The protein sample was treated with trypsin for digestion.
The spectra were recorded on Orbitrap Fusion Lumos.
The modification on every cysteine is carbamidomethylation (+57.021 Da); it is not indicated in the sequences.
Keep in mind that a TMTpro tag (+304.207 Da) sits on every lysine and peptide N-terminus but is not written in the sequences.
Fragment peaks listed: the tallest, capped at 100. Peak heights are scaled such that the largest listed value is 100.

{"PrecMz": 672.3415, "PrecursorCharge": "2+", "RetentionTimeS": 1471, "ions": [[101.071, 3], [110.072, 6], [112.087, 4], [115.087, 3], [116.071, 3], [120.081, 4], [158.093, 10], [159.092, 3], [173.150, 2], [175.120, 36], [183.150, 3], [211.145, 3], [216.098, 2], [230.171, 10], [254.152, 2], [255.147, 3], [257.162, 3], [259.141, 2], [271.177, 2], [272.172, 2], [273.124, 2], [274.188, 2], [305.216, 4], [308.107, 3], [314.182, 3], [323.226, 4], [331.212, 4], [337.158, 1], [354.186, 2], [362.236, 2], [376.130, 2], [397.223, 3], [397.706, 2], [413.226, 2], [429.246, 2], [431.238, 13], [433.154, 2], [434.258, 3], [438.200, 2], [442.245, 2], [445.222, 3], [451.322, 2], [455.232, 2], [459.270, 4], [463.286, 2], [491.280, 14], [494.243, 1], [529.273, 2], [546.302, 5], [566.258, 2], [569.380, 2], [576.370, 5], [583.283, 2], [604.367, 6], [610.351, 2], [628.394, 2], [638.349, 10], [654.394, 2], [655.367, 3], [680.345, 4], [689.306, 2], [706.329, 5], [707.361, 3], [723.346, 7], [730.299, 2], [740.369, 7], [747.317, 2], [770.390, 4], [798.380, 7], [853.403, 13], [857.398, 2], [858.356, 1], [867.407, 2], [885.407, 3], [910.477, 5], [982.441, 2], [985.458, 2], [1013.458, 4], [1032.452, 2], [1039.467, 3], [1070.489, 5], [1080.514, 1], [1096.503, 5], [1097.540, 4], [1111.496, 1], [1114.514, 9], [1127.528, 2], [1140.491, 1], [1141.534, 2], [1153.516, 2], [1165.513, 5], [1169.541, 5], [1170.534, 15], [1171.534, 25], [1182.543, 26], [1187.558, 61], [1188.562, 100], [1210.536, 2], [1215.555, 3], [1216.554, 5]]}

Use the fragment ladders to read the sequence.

The 2+ precursor at m/z 672.3415 corresponds to a neutral mass of 1342.668 Da.

y series read C-terminus first; origin at water plus a proton (19.018):
y1 175.120: +156.102 = R
y2 274.188: +99.068 = V
y3 331.212: +57.024 = G
y4 459.270: +128.058 = Q
y5 546.302: +87.032 = S
y6 706.329: +160.027 = C(+57.02)
y7 853.403: +147.074 = F
y8 982.441: +129.038 = E
Spacing between the final y ion and MH+: 361.23 = G with the terminal +304.21

b ladder from the N-terminus, baseline proton = 1.007:
b1 362.236: +361.229 = G with the terminal +304.21
b2 491.280: +129.044 = E
b3 638.349: +147.069 = F
b4 798.380: +160.031 = C(+57.02)
b5 885.407: +87.027 = S
b6 1013.458: +128.051 = Q
b7 1070.489: +57.031 = G
b8 1169.541: +99.052 = V
The gap from the last b ion to the whole peptide (MH+, less water) is 156.12, which corresponds to R

The matched sequence, GEFCSQGVR, has a theoretical mass of 1342.662 Da.

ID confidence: 99%
Fragment annotation:
175.120  y1
491.280  b2
853.403  y7
638.349  b3
158.093  y1-NH3
798.380  b4
1070.489  b7
546.302  y5
1169.541  b8
706.329  y6
305.216  intact tag
1013.458  b6
331.212  y3
459.270  y4
112.087  imm. R-NH3
770.390  a4
120.081  imm. F
885.407  b5
314.182  y3-NH3
101.071  imm. Q
257.162  y2-NH3
610.351  a3
982.441  y8
274.188  y2
442.245  y4-NH3
362.236  b1
463.286  a2
433.154  CSQG internal
689.306  y6-NH3
867.407  b5-H2O
529.273  y5-NH3
376.130  CSQ internal